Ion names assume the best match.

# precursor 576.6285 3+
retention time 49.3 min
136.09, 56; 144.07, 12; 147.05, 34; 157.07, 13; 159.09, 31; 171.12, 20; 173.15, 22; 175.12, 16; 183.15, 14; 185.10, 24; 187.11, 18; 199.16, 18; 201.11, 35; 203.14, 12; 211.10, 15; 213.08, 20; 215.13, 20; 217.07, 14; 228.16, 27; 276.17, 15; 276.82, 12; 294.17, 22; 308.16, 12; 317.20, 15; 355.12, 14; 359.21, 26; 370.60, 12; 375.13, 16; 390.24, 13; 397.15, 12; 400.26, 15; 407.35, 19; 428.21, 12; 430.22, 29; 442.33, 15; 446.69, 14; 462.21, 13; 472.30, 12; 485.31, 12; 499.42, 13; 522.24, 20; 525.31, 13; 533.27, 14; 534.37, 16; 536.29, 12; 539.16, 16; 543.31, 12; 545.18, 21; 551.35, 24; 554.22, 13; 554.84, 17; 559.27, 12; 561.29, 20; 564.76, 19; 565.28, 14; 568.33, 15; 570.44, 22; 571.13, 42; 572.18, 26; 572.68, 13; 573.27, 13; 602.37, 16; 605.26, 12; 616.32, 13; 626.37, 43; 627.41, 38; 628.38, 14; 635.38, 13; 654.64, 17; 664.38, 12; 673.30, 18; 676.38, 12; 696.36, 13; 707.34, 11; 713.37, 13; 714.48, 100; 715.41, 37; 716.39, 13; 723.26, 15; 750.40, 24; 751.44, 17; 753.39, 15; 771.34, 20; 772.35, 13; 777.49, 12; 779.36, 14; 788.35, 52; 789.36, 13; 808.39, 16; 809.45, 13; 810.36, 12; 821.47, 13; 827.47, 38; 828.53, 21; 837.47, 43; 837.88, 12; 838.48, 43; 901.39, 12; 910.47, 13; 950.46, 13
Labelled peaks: 147.05 is y1; 294.17 is y2; 407.35 is y3; 570.44 is y4; 627.41 is y5; 714.48 is y6; 827.47 is y7; 228.16 is b2; 359.21 is b3; 430.22 is b4; 602.37 is b6; 673.30 is b7; 788.35 is b8; 901.39 is b9; 551.35 is b11²⁺; 276.17 is y2-H2O; 390.24 is y3-NH3; 696.36 is y6-H2O; 211.10 is b2-NH3; 136.09 is imm(Y); 628.38 is y5 M+1; 715.41 is y6 M+1; 789.36 is b8 M+1; 828.53 is y7 M+1
Leading candidate: LNMAGDADLLSGYIFK
P(correct): 99%
Chemical formula: C78H122N18O24S | Calculated monoisotopic mass: 1726.8600 Da | Precursor error: +2.1 ppm | Matched intensity: 34% | Bonds covered: 13 of 15 | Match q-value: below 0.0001 | Source protein: Deoxyhypusine synthase (Nmar_0648, A9A3B5) | Residues: 210-225 | Protein's organism: Nitrosopumilus maritimus | Measured neutral mass: 1726.864 Da

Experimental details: This sample is of Nitrosopumilus maritimus SCM1 origin. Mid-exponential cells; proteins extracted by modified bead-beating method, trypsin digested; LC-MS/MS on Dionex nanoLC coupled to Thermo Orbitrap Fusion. The sample: strain: SCM1; material: whole cells; medium: trace metal clean medium with 1 mM ammonia. Proteolytic enzyme: trypsin. The peptides were measured on Orbitrap Fusion. Fragment tolerance: 0.5 m/z.